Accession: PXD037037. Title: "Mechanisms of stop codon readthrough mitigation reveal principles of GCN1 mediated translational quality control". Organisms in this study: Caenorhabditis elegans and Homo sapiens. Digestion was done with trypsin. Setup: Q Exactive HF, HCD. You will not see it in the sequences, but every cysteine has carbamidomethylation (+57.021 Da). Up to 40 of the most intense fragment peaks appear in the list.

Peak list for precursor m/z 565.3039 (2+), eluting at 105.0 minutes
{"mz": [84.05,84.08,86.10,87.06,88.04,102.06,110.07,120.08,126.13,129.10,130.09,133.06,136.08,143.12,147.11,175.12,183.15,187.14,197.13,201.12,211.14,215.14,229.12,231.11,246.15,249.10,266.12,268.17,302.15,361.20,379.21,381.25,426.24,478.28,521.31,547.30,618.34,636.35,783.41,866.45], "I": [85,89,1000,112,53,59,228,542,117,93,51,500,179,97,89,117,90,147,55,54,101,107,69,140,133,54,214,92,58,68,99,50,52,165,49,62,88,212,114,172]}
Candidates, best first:
1) HQLVSAFTLN	0.99
Modifications: none | Formula: C51H80N14O15 | Monoisotopic mass: 1128.5928 Da | Precursor mass error: +0.4 ppm | Matched intensity: 72% | Bond coverage: 7 of 9 | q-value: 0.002 | Taxon: Caenorhabditis elegans | Measured neutral mass: 1128.593 Da | Specificity: one end was not made by the enzyme | Order not fixed by the main ion series: H1-Q2, S5-A6
Peak assignments: 84.05 (immonium Q-17), 86.10 (immonium L/I), 87.06 (immonium N), 110.07 (immonium H), 120.08 (immonium F), 133.06 (y1), 187.14 (internal-TL-28), 197.13 (internal-TL-18), 215.14 (internal-TL), 229.12 (y2-17), 246.15 (y2), 249.10 (b2-17), 266.12 (b2), 361.20 (b3-18), 379.21 (b3), 478.28 (b4), 547.30 (b5-18), 618.34 (b6-18), 636.35 (b6), 783.41 (b7), 866.45 (b8-18)